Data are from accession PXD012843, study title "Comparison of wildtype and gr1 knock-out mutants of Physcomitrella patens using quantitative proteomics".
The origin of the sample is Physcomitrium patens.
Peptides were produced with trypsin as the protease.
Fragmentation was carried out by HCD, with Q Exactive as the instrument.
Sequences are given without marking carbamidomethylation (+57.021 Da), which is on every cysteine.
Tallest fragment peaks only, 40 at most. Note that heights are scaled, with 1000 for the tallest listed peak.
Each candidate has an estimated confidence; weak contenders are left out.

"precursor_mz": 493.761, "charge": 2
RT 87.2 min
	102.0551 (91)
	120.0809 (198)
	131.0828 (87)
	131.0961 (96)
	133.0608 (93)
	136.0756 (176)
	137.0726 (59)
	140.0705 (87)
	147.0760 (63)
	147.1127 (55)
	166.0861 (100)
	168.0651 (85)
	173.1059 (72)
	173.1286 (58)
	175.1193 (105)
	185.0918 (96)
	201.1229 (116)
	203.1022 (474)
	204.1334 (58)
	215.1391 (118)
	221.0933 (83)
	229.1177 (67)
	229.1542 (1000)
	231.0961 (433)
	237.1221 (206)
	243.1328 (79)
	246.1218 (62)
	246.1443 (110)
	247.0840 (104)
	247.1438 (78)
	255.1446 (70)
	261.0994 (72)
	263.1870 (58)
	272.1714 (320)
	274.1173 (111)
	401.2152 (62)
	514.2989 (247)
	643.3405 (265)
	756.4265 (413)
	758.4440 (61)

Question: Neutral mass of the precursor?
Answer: 985.507 Da, obtained as 2 × (m/z − 1.00728).

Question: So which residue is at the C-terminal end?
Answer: Arginine [R].

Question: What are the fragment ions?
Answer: 175.1193 (y1 +R), 272.1714 (y2 +P), 401.2152 (y3 +E), 514.2989 (y4 +L), 643.3405 (y5 +E), 756.4265 (y6 +L), 231.0961 (b2 +TE), 255.1446 (y2-NH3), 203.1022 (a2), 102.0551 (imm(E))

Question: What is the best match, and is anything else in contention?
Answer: TELELEPR
How sure: very strong
Lower-ranked matches: nothing close

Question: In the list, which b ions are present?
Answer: b2.

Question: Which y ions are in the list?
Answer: y1, y2, y3, y4, y5 and y6.

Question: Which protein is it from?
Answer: Dolichyl-diphosphooligosaccharide--protein glycosyltransferase subunit 1 (LOC112273312, A0A2K1IVF1), residues 310 to 317.

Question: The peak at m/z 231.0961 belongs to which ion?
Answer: The signal at m/z 231.0961 corresponds to b2, namely the first 2 residues (TE), charge 1+.